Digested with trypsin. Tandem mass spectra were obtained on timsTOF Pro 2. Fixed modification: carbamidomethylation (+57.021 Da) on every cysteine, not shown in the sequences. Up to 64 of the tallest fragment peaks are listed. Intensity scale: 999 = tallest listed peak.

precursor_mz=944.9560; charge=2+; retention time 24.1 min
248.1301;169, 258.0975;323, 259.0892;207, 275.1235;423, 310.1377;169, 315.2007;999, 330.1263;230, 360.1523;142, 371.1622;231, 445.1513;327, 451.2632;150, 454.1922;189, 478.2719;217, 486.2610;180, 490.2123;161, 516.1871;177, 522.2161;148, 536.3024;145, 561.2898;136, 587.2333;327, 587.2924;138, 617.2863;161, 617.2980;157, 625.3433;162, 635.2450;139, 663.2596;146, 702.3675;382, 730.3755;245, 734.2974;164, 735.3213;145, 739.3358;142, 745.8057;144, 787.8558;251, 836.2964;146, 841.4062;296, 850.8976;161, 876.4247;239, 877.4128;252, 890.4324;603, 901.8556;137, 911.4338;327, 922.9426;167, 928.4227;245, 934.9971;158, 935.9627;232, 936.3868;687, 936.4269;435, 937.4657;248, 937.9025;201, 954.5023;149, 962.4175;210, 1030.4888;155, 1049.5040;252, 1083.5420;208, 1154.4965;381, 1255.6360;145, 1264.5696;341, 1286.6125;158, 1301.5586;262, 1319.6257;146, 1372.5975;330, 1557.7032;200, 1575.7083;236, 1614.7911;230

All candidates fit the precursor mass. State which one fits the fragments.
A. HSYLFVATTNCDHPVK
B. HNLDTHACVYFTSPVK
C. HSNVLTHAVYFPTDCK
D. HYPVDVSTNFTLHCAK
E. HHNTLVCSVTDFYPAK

The answer is E. Matched fragment ions of the b and y series: 1 for A, 1 for B, 1 for C, 1 for D and 12 for E.

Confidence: 99%
Ions assigned: 315.2007: y3, 936.4269: precursor-NH3++, 275.1235: b2, 702.3675: b6, 1264.5696: b11, 841.4062: y7, 787.8558: b13++, 876.4247: y15++, 935.9627: precursor-H2O++, 371.1622: b3-H2O, 1614.7911: y14, 478.2719: y4, 1557.7032: b13-NH3, 625.3433: y5, 490.2123: b4, 1286.6125: y11, 1030.4888: b9-H2O